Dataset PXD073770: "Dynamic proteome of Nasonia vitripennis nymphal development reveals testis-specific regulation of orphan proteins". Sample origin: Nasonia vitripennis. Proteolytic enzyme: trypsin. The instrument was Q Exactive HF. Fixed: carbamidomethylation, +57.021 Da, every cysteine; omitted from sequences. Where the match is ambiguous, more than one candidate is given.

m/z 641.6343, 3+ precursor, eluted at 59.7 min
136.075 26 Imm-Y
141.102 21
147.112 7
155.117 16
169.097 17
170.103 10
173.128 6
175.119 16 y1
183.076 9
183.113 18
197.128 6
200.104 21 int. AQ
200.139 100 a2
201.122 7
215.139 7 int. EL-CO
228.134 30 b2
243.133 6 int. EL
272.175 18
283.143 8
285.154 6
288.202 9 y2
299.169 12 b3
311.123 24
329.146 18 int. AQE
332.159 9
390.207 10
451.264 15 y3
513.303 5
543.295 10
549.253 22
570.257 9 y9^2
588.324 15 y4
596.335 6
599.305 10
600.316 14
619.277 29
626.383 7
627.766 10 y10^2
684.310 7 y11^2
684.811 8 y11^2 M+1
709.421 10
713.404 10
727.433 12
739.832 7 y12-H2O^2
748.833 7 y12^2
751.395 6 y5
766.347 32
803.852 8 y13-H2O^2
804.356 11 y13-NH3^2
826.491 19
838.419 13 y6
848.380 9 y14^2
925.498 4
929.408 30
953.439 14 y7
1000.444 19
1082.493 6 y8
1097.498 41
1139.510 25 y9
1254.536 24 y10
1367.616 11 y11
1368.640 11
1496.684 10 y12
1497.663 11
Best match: NIAQELDGEDSYHYLR
Reliability: 0.99
Formula: C83H123N23O30 | Calculated monoisotopic mass: 1921.8806 Da | Matched intensity: 48% | Backbone bonds with an ion: 14 of 15 | Protein: Translin-associated protein X (A0A7M7GDN6) | Location: 113-128 | Taxon: Nasonia vitripennis | Order not fixed by the main ion series: N1-I2
Probably co-isolated: VKDAVITVPAYFNDSQR/3 at m/z 641.67, with y3 390.207, b5 513.303, y5 619.277, b6 626.383, b7 727.433, y6 766.347, y7 929.408, y8 1000.444, y9 1097.498